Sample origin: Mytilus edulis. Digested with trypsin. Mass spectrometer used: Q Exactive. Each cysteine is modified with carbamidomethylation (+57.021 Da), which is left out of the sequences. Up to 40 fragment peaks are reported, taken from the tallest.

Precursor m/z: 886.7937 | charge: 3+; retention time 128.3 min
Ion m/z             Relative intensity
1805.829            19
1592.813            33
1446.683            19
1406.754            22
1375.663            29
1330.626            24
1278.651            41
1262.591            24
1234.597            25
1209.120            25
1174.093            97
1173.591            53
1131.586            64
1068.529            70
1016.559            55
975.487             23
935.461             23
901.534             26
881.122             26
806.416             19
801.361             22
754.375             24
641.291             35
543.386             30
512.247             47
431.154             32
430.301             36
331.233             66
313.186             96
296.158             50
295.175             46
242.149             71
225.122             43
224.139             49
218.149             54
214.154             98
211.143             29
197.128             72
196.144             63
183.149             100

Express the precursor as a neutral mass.
The m/z less the proton mass (1.00728), all multiplied by 3, is 2657.359 Da.

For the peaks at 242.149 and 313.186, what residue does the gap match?
A difference of 71.037 is observed; it matches alanine (A), residue mass 71.037.

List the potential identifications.
QLAPIWDELGEKFN[Deamidated]DKDDIVIAK, near certain

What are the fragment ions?
218.149,y2+
331.233,y3+
430.301,y4+
543.386,y5+
901.534,y8+
1016.559,y9+
1131.586,y10+
1278.651,y11+
1406.754,y12+
1592.813,y14+
975.487,y17++
1068.529,y18++
1173.591,y20++
1209.120,y21++
242.149,b2+
313.186,b3+
224.139,b2-H2O+
225.122,b2-NH3+
295.175,b3-H2O+
296.158,b3-NH3+
806.416,b7-H2O+
935.461,b8-H2O+
1234.597,b11-H2O+
214.154,a2+
881.122,p-NH3+++
183.149,internal PI-CO
211.143,internal PI
431.154,internal WDE
512.247,internal PIWD
641.291,internal PIWDE
754.375,internal PIWDEL
1174.093,y20++ 13C

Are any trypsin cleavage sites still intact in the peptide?
It contains 2, located after K12 and K16.

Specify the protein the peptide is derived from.
Protein disulfide-isomerase (MEDL_49254, A0A8S3TYR7), residues 398 to 420.

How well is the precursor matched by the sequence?
The deviation from the calculated m/z of 886.7936 is +0.2 ppm.